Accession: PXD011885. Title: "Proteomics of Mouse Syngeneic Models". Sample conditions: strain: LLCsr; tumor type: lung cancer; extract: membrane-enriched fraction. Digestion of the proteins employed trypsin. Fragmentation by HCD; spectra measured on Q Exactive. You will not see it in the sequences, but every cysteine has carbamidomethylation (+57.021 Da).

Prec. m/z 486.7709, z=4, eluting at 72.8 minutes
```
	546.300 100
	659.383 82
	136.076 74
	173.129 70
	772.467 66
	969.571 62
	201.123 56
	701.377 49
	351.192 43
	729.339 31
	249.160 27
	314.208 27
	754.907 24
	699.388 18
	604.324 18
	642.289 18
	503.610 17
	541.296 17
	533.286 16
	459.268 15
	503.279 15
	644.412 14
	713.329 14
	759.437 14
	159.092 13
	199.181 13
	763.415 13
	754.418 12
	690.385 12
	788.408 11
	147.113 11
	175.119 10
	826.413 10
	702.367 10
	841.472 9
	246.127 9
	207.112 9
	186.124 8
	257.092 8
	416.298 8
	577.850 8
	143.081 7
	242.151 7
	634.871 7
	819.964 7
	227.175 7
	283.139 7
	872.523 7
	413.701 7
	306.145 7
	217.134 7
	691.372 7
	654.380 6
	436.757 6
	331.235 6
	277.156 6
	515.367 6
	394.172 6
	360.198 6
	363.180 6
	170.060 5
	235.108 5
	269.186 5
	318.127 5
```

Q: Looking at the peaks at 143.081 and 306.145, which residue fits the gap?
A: With a residue mass of 163.063, tyrosine (Y) matches the gap of 163.064.

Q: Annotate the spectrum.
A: imm(Y) = 136.08; b2 = 143.08; y1 = 147.11; b3 = 306.15; y3 = 416.30; y4 = 515.37; y10++ = 577.85; y11++ = 634.87; y5 = 644.41; y12-H2O++ = 690.39; y12++ = 699.39; y13-H2O++ = 754.42; y13-NH3++ = 754.91; y6 = 759.44; y13++ = 763.42; y14++ = 819.96; y7 = 872.52; y8 = 969.57

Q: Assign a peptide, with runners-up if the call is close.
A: {"AAYLQENGKPLDEVLRK": "very strong, 99%"}
Apparently also in the isolation window: WSPAGIGMR/2 at m/z 487.75, with y1 = 175.12; y3 = 363.18; y5 = 533.29; y6 = 604.32; y7 = 701.38; y8 = 788.41